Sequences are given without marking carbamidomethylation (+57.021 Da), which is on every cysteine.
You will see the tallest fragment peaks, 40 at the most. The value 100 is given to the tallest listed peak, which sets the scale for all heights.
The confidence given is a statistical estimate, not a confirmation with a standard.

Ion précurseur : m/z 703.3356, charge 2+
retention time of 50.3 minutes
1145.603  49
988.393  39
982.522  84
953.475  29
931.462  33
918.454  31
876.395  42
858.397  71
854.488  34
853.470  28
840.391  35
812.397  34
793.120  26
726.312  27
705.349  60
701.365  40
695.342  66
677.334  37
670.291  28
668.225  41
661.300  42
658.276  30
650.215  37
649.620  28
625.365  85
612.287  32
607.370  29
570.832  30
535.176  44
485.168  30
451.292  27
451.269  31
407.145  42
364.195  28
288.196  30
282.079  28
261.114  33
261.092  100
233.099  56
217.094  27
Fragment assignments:
  288.196 y(2) +IK[+27.9949]
  625.365 y(5) +HSL
  853.470 y(7) +DI
  982.522 y(8) +E
  1145.603 y(9) +Y
  261.092 b(2) +EM
  668.225 b(5) +YED
  535.176 b(4)-H2O
  650.215 b(5)-H2O
  233.099 a(2)
  451.269 int. IHSL
Proposed peptides:
1. EMYEDIHSLIK[+27.9949] (low)
2. EMYEDIHS[+27.9949]LIK (very low)
Same sequence; the site is what is uncertain.

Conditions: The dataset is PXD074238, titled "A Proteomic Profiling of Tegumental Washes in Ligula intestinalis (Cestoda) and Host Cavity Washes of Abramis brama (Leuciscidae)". The sample: extract: PBS wash with protease inhibitors. The proteins had been digested by trypsin. Which instrument? timsTOF Pro.